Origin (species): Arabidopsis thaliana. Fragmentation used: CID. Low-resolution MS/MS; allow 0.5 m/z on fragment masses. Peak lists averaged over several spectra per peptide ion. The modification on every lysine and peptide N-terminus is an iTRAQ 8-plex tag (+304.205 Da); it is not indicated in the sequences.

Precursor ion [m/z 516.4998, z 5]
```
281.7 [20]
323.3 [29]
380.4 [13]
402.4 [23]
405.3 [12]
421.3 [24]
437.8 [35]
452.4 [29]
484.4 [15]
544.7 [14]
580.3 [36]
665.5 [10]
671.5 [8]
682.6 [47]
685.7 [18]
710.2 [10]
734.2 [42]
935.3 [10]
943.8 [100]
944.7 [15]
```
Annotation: [(580.3, "y2"), (682.6, "y9++"), (323.3, "b3++"), (380.4, "b4++"), (437.8, "b5++"), (943.8, "b14++")]
Top hit: VLQNDIDLLHPPPELEK
Estimated confidence: 60%